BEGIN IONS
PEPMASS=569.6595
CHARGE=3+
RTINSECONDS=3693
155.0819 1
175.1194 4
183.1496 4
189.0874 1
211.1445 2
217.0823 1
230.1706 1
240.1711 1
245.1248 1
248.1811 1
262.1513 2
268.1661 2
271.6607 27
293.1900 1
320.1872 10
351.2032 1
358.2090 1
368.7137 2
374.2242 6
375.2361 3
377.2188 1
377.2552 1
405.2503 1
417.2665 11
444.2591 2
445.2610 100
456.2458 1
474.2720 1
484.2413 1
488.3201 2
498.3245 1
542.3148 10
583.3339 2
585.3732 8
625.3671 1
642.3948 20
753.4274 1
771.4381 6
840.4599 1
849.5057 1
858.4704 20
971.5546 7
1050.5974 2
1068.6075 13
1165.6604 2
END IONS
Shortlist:
1. [TMT6plex]-SGAPPPLSEGPIISR: very strong, 99%
Modified residues: a TMT 6/10/11-plex tag on the N-terminus | Molecular formula: C73[13C]4H128N19[15N]O23 | Mass error: +0.1 ppm | Backbone bonds with an ion: 13 of 14 | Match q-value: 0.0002 | From protein: Protein Obscurin (Obsc, A8DYP0) | Residues: 2830-2844 | Organism: Drosophila melanogaster | Order not fixed by the main ion series: S1-G2
Peak annotations: internal GP at 155.0819, y(1) at 175.1194, internal PL-CO at 183.1496, internal SE-CO at 189.0874, internal PL at 211.1445, internal SE at 217.0823, intact tag at 230.1706, y(2)-NH3 at 245.1248, y(2) at 262.1513, internal GPI at 268.1661, y(5)++ at 293.1900, y(3)-NH3 at 358.2090, b(2) at 374.2242, y(3) at 375.2361, y(7)-H2O++ at 377.2188, internal PPPL at 405.2503, a(3) at 417.2665, b(3) at 445.2610, internal PLSEG at 484.2413, y(4) at 488.3201, b(4) at 542.3148, y(11)++ at 583.3339, y(5) at 585.3732, y(6)-NH3 at 625.3671, y(6) at 642.3948, y(7)-H2O at 753.4274, y(7) at 771.4381, y(8)-H2O at 840.4599, b(7) at 849.5057, y(8) at 858.4704, y(9) at 971.5546, y(10)-H2O at 1050.5974, y(10) at 1068.6075, y(11) at 1165.6604

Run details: Species sampled: Drosophila melanogaster. Conditions of this sample: run type: fraction series; strain: w1118; material: thorax (skeletal muscle), male; mixed conditions: age 1 week and 8 weeks; fraction: 15. Proteins were subjected to digestion with trypsin. Spectra from Orbitrap Fusion, fragmentation method HCD.